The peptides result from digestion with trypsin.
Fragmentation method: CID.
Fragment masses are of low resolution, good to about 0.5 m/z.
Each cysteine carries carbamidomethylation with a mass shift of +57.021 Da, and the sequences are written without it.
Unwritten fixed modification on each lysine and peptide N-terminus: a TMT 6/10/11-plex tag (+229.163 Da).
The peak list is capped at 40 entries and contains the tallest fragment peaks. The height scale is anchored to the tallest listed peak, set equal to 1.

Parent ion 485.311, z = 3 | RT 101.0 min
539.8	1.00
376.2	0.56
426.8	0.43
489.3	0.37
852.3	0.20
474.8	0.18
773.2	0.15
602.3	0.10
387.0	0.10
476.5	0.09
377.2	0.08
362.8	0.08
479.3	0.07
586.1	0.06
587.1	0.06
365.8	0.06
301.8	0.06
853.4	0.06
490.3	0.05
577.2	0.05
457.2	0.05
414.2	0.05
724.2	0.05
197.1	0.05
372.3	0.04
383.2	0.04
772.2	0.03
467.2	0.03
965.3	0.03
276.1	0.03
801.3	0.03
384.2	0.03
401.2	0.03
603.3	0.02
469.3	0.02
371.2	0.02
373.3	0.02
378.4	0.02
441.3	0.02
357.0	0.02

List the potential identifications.
SFLFQLLK, very high, 98%

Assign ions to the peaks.
- 376.2: y1
- 489.3: y2
- 602.3: y3
- 301.8: y3^2
- 365.8: y4^2
- 577.2: b3
- 724.2: b4
- 362.8: b4^2
- 852.3: b5
- 426.8: b5^2
- 965.3: b6
- 539.8: b7^2
- 474.8: b6-NH3^2 or b6-H2O^2
- 377.2: y1 iso1
- 490.3: y2 iso1
- 603.3: y3 iso1
- 853.4: b5 iso1